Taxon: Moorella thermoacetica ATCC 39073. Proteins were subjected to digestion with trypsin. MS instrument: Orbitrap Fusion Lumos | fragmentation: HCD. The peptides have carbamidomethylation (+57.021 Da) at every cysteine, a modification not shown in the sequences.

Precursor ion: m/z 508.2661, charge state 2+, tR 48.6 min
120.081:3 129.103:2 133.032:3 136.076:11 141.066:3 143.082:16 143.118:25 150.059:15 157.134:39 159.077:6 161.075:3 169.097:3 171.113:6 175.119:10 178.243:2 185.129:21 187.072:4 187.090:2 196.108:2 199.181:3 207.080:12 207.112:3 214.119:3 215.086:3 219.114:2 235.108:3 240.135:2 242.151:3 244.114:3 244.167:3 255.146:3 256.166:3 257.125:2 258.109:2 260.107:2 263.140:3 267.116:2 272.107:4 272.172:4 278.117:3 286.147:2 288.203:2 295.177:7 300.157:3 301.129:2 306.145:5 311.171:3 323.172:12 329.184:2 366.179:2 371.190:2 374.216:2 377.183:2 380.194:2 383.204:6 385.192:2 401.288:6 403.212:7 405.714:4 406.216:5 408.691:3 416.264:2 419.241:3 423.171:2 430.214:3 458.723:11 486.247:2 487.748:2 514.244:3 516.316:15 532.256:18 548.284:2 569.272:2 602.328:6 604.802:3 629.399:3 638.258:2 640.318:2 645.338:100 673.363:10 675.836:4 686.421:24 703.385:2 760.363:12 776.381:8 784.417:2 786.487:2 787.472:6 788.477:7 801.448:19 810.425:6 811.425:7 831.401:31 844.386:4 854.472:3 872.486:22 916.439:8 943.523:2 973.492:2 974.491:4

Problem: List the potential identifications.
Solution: ALADPERPF
Confidence: very strong, 99%
Competing matches: none

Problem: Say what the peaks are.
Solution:
mz,ion
263.140,y2
419.241,y3
548.284,y4
645.338,y5
323.172,y5++
760.363,y6
831.401,y7
185.129,b2
256.166,b3
371.190,b4
157.134,a2
300.157,int(LAD)
383.204,int(PER)
120.081,imm F

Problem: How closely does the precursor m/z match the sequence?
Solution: The calculated m/z comes out at 508.2640, for an error of +4.1 ppm.